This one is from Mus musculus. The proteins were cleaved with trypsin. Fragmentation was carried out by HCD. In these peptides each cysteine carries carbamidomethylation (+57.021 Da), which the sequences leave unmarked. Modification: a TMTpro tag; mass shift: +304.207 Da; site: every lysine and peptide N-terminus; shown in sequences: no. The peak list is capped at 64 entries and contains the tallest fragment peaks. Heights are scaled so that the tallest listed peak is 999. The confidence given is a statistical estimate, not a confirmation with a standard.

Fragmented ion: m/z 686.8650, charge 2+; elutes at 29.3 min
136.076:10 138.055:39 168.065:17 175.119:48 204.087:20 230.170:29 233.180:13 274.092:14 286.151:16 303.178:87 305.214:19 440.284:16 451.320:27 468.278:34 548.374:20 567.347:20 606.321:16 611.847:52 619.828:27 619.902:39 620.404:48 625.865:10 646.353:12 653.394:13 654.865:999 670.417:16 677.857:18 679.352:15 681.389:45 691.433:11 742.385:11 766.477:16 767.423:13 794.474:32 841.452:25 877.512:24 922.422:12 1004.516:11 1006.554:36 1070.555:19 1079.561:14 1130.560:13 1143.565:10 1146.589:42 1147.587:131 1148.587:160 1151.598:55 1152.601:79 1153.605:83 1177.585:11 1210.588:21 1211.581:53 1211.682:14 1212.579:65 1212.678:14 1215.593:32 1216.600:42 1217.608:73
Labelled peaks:
mz,ion
136.076,Y immonium
175.119,y1
286.151,y2-17
303.178,y2
305.214,intact tag
440.284,a1
468.278,b1
567.347,b2
653.394,a3
654.865,precursor-64^2
677.857,precursor-18^2
681.389,b3
742.385,y6-64
766.477,a4
794.474,b4
841.452,y7-64
877.512,b5-64
1006.554,b6-64
1070.555,b6
Match: YVNLM(+15.99)EQR - 90%
Modifications: oxidation on M5; Calculated monoisotopic mass: 1371.7141 Da; Intensity explained: 52%; Cleavages seen: 6 of 7